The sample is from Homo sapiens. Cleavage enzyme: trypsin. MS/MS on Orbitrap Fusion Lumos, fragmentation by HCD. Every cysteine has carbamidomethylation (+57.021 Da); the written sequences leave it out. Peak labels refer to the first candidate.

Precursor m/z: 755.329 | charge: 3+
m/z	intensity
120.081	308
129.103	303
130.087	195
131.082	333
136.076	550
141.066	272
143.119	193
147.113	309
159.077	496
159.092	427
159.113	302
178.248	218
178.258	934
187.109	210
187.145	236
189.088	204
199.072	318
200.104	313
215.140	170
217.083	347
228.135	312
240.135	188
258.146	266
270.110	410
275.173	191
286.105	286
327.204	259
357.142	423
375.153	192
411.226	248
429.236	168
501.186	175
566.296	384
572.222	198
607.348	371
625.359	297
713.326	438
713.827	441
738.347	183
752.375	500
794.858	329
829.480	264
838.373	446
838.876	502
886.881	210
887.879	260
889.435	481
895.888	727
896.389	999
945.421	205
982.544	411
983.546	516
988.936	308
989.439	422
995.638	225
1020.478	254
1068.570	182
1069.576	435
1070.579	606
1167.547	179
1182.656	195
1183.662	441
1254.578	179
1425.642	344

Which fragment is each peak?
m/z 896.389: y14++ isotope
m/z 895.888: y14++
m/z 136.076: immonium Y
m/z 838.876: y13++ isotope
m/z 752.375: y5
m/z 159.077: b2
m/z 889.435: y6
m/z 838.373: y13++
m/z 713.827: y11++ isotope
m/z 713.326: y11++
m/z 159.092: immonium W
m/z 357.142: b4-H2O
m/z 989.439: y16++ isotope
m/z 270.110: b3-H2O
m/z 566.296: y4
m/z 217.083: int. SE
m/z 1425.642: y11
m/z 131.082: a2
m/z 794.858: y12++
m/z 199.072: int. SE-H2O
m/z 147.113: y1
m/z 988.936: y16++
m/z 120.081: immonium F
m/z 129.103: y1-H2O
m/z 159.113: int. SV-CO
m/z 141.066: b2-H2O
m/z 258.146: y2-NH3
m/z 1020.478: y7
m/z 886.881: y14-H2O++
m/z 187.109: int. SV
m/z 945.421: y15++
m/z 189.088: int. SE-CO
m/z 130.087: y1-NH3
m/z 375.153: b4
m/z 275.173: y2
m/z 1167.547: y8
m/z 1254.578: y9

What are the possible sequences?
{"ASESVDSYGNSFMHWYQQK": "confident, 99%"}

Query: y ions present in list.
y1, y2, y4, y5, y6, y7, y8, y9, y11, y12, y13, y14, y15 and y16.

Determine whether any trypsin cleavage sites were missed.
Count: 0.